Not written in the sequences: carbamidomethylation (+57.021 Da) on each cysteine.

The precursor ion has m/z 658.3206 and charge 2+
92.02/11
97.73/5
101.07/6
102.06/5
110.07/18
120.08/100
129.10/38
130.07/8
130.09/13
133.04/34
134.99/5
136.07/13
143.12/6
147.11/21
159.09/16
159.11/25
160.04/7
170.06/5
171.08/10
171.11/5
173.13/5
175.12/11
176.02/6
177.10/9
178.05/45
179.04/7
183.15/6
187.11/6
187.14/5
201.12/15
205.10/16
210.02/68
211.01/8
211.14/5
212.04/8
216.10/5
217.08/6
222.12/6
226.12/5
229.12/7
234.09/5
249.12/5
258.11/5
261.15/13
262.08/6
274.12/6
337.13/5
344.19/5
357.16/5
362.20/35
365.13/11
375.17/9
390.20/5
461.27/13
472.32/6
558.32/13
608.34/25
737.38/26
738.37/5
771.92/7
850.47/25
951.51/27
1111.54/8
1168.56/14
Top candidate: FGCTLEFVTNK (confidence 99%)
Modifications: only the fixed ones
Molecular formula: C59H90N14O18S
Theoretical neutral mass: 1314.6278 Da
Intensity explained: 56%
Backbone bonds with an ion: 10 of 10
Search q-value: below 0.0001
Neutral mass: 1314.627 Da
Annotation: 102.06 = imm(E), 120.08 = imm(F), 129.10 = y1-H2O, 130.09 = y1-NH3, 133.04 = imm(C(cam)), 147.11 = y1, 173.13 = int. VT-CO, 177.10 = a2, 201.12 = int. VT, 205.10 = b2, 234.09 = int. CT-CO, 261.15 = y2, 262.08 = int. CT, 337.13 = a3, 344.19 = y3-H2O, 357.16 = int. CTL-H2O, 362.20 = y3, 365.13 = b3, 375.17 = int. CTL, 390.20 = int. LEF, 461.27 = y4, 608.34 = y5, 737.38 = y6, 850.47 = y7, 951.51 = y8, 1111.54 = y9, 1168.56 = y10

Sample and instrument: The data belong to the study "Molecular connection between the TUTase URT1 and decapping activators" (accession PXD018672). The sample was sourced from Arabidopsis thaliana. Enzyme: trypsin.